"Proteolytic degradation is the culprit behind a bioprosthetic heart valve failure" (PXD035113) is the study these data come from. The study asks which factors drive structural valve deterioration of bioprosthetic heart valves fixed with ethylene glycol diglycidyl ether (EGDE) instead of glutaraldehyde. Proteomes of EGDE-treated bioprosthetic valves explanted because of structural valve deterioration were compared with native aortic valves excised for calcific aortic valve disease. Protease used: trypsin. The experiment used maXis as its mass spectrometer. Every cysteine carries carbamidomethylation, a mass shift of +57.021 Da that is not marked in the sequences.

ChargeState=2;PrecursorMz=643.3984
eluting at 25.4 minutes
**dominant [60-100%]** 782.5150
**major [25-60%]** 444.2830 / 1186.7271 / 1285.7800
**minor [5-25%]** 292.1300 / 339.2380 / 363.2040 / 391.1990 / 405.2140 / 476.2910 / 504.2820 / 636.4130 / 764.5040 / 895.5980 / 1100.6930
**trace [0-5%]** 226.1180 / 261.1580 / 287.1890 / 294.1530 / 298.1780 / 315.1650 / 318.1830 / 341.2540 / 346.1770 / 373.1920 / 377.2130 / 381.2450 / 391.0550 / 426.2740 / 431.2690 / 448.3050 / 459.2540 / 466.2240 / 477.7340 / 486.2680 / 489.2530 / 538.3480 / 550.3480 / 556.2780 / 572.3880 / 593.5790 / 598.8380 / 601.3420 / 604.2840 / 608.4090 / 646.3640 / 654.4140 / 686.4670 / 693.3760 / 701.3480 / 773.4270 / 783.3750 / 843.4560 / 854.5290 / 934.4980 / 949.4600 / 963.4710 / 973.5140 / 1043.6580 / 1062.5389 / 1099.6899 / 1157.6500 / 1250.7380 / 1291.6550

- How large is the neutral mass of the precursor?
  A neutral mass of 1284.782 Da follows from (m/z − 1.00728) × 2.

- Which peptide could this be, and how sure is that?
  VSGFIPLKPTVK
Confidence: confident
Also possible: n/a

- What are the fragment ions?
  782.52 y7
1186.73 y11
444.28 y4
363.20 a4
391.20 b4
476.29 a5
504.28 b5
292.13 int(SGF)
895.60 y8
405.21 int(SGFI)
636.41 int(PLKPTV)
339.24 int(PLK)
764.50 y7-H2O
426.27 y4-H2O
1099.69 y10
318.18 int(GFI)
550.35 y10++
448.31 y8++
486.27 b5-H2O
226.12 b3-H2O
373.19 b4-H2O
298.18 int(PTV)
261.16 int(FI)
601.34 b6

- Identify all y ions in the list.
  y4, y7, y8, y10 and y11.